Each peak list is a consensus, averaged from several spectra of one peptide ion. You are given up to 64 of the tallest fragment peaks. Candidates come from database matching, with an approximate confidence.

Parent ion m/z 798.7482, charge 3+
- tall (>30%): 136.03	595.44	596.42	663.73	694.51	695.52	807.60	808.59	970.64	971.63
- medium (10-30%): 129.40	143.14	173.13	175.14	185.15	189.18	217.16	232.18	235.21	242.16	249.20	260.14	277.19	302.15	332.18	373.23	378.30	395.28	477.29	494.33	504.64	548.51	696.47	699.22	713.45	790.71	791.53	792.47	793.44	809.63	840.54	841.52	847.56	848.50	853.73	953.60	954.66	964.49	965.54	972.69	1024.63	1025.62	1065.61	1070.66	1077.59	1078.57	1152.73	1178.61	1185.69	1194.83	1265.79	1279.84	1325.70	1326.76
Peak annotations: 175.14 y1 +R; 232.18 y2 +G; 395.28 y3 +Y; 494.33 y4 +V; 595.44 y5 +T; 694.51 y6 +V; 807.60 y7 +I; 970.64 y8 +Y; 217.16 b2 +SE; 840.54 b8; 953.60 b9 +L; 1024.63 b10 +A; 548.51 b11^2 +A; 1325.70 b13 +DD; 663.73 b13^2; 378.30 y3-NH3; 189.18 a2; 260.14 a3; 477.29 y4-NH3 or b9^2; 136.03 imm Y; 596.42 y5 13C; 695.52 y6 13C; 841.52 b8 13C
What it could be: {"SEANNKPVLAADDVYIVTVYGR": "99%"}
Elemental formula: C106H168N28O35
Monoisotopic mass: 2393.2227 Da
Bonds covered: 14 of 21
Stretches of unproven order: S1-E2, A3-V8

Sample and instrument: The sample derives from Zea mays. These are HCD spectra. Fragments were measured at unit resolution, so match them within 0.5 m/z.